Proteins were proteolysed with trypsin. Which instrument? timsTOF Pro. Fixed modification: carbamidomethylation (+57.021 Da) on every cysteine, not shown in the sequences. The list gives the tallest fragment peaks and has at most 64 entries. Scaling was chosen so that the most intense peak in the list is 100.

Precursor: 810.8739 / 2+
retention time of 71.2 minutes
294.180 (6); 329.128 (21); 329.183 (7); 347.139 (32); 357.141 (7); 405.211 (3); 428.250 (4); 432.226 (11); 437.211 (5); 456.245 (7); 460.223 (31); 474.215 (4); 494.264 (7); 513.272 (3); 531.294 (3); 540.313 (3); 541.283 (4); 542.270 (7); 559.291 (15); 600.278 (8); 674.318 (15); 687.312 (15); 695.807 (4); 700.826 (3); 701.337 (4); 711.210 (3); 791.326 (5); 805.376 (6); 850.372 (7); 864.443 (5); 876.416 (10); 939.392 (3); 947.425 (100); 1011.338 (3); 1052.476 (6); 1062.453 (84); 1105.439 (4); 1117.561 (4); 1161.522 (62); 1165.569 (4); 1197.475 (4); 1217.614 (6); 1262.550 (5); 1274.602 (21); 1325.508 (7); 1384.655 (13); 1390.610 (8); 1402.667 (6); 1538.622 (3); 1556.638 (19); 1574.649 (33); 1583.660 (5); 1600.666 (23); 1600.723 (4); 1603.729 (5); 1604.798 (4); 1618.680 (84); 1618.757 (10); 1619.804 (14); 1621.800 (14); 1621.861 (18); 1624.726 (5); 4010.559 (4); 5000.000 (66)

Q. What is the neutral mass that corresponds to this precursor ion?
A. 1619.733 Da, found by subtracting 1.00728 from the m/z and multiplying the difference by 2.

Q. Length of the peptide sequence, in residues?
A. 13 residues long.

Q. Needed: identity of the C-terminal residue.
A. Arginine, i.e. R.

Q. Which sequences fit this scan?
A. M(ox)AQIVDPYSYFDR
Confidence in the match: high, 99%
Lower-ranked matches: none

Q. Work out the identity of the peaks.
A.
329.13 b3-H2O
347.14 b3
432.23 a4
437.21 y3
456.25 internal QIVD
460.22 b4
474.22 y7++
531.29 a5
541.28 b5-H2O
559.29 b5
600.28 y4
674.32 b6
687.31 y5
850.37 y6
947.43 y7
1062.45 y8
1161.52 y9
1274.60 y10
1384.66 y11-H2O
1402.67 y11

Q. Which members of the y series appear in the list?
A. y3, y4, y5, y6, y7, y8, y9, y10 and y11.